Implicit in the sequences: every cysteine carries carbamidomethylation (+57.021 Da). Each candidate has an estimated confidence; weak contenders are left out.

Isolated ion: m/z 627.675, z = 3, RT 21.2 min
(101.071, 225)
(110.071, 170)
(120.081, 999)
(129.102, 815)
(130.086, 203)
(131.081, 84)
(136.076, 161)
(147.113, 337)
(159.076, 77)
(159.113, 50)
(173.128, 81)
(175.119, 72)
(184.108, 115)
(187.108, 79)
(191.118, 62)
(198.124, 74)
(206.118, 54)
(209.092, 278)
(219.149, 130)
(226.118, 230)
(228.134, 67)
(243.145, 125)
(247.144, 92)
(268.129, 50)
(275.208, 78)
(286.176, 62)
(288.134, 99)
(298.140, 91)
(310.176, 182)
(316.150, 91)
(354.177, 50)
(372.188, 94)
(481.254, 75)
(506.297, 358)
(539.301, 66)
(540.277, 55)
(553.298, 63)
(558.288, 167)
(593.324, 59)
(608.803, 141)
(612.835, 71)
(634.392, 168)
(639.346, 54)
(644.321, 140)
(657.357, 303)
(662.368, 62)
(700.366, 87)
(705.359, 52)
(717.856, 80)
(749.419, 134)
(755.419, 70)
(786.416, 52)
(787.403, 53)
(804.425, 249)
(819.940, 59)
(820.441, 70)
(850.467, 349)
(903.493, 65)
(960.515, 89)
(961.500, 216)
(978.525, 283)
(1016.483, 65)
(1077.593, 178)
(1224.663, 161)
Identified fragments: 147.113 y1 +K; 310.176 y2 +Y; 506.297 y4 +PV; 634.392 y5 +K; 749.419 y6 +D; 850.467 y7 +T; 978.525 y8 +Q; 1077.593 y9 +V; 539.301 y9^2; 1224.663 y10 +F; 612.835 y10^2; 662.368 y11^2 +V; 755.419 y13^2 +SV; 819.940 y14^2 +E; 243.145 b2 +NK; 372.188 b3 +E; 558.288 b5 +SV; 657.357 b6 +V; 804.425 b7 +F; 903.493 b8 +V; 129.102 y1-H2O; 130.086 y1-NH3; 960.515 y8-H2O; 961.500 y8-NH3; 481.254 y8-NH3^2; 226.118 b2-NH3; 354.177 b3-H2O; 540.277 b5-H2O; 639.346 b6-H2O; 787.403 b7-NH3; 159.113 int SV-CO; 187.108 int SV; 219.149 int VF-CO; 228.134 int VQ; 247.144 int VF; 286.176 int SVV; 298.140 int ESV-H2O; 316.150 int ESV; 101.071 immonium Q; 120.081 immonium F; 136.076 immonium Y; 820.441 y14^2 isotope
Plausible peptides:
* NKESVVFVQTDKPVYK (prob. 99%)
Elemental formula: C86H137N21O26 | Calculated monoisotopic mass: 1880.0044 Da | Share of listed intensity explained: 79% | Measured neutral mass: 1880.003 Da | Order taken from the database: N1-K2, S4-V5, P13-V14

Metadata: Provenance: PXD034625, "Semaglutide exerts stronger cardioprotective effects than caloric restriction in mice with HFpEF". The sample was obtained from Mus musculus. Aged female mice were fed a high-fat diet with angiotensin II infusion to model HFpEF, then treated with semaglutide, vehicle or pair feeding, and compared with chow controls. Left ventricle and plasma proteomes were measured. Digestion of the proteins employed trypsin. Fragmentation = HCD.